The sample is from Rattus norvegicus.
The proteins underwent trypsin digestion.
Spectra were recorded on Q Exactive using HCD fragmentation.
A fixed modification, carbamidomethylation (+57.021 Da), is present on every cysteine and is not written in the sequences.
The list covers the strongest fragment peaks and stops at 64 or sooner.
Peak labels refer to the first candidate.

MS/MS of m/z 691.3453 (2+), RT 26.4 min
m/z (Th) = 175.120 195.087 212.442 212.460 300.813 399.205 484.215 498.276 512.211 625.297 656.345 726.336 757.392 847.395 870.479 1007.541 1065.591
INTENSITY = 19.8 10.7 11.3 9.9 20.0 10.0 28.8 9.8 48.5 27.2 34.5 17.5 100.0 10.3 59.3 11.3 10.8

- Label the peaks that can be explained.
  175.120,y1
399.205,y3
498.276,y4
656.345,y6
757.392,y7
870.479,y8
1007.541,y9
512.211,b5
625.297,b6
726.336,b7
484.215,a5
195.087,internal-GH

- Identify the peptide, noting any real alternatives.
    TTDGHLTGTVHSR (confident)

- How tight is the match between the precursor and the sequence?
  Error in ppm: +1.1 (calculated m/z 691.3446).

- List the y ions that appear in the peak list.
  y1, y3, y4, y6, y7, y8 and y9.